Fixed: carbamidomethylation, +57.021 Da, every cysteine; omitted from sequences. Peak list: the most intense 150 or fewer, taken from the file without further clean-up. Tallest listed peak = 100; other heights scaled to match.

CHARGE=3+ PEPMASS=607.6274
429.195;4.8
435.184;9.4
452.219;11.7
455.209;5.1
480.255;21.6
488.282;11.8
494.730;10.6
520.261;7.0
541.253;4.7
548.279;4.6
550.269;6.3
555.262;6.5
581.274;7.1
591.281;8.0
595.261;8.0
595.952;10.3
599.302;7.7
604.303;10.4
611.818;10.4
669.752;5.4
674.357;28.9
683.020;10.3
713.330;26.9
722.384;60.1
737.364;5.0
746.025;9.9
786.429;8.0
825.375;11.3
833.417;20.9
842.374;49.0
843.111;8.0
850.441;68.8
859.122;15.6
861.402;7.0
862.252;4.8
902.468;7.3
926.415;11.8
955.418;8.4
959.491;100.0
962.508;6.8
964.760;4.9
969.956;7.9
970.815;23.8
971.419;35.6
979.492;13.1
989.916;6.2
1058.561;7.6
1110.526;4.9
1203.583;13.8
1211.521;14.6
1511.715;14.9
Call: VNHTFNEEQIEWFK (prob. 99%)
Chemical formula: C84H117N21O25
Theoretical neutral mass: 1819.8529 Da
Precursor error: +4.1 ppm
Backbone bonds with an ion: 8 of 13
Residues the ladder does not order: N2-T4, I10-E11, W12-K14
Peak assignments:
ion	m/z
y3	480.255
y5	722.384
y6	850.441
y7	979.492
y13^2	861.402
b4	452.219
b5	599.302
b6	713.330
b7	842.374
b8	971.419
y4-H2O	591.281
y6-NH3	833.417
b5-H2O	581.274

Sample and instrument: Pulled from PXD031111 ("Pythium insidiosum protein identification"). Sample: Pythium sp. PV So7. The sample: strain: Pi-S; material: cell-free culture filtrate; medium: Sabouraud dextrose broth; time: 7 days; treatment: 37 °C (body temperature). Digest: trypsin. These spectra were measured on Bruker Daltonics micrOTOF series.